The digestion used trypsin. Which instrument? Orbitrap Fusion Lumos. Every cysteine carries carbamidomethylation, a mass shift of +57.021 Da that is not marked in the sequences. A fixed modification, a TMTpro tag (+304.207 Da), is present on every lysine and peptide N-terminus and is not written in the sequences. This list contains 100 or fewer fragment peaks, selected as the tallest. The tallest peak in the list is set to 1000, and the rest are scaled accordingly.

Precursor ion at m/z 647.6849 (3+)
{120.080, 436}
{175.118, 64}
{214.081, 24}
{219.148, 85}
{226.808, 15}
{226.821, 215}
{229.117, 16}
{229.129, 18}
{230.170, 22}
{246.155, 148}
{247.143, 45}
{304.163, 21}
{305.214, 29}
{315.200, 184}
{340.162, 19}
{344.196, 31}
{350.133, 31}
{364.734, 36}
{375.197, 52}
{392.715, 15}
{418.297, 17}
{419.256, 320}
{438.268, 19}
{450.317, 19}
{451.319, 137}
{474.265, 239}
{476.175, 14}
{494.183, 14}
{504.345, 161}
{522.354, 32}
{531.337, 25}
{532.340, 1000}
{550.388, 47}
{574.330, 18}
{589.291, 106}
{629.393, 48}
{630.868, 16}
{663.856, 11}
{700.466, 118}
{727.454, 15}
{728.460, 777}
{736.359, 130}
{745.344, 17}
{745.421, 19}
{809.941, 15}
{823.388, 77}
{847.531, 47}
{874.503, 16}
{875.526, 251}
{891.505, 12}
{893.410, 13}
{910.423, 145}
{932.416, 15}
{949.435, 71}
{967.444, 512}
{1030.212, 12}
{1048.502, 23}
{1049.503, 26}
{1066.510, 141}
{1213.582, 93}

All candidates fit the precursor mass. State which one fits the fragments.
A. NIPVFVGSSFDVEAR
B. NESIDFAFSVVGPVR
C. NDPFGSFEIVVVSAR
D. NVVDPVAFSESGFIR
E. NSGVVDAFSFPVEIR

(A)
In terms of matched b and y ions, the counts are 16 for A, 2 for B, 3 for C, 2 for D and 2 for E.

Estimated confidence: 0.99
Ions assigned:
- 120.08: imm F
- 175.12: y1
- 219.15: VF-28 internal
- 229.12: VE internal
- 229.13: y2-17
- 246.16: y2
- 247.14: VF internal
- 304.16: FVG internal
- 305.21: tag ion
- 344.20: PVF internal
- 350.13: SFD internal
- 375.20: y3
- 419.26: b1
- 474.27: y4
- 504.35: a2
- 532.34: b2
- 589.29: y5
- 629.39: b3
- 700.47: a4
- 728.46: b4
- 736.36: y6
- 823.39: y7
- 847.53: a5
- 875.53: b5
- 910.42: y8
- 949.44: y9-18
- 967.44: y9
- 1048.50: y10-18
- 1049.50: y10-18 iso1
- 1066.51: y10
- 1213.58: y11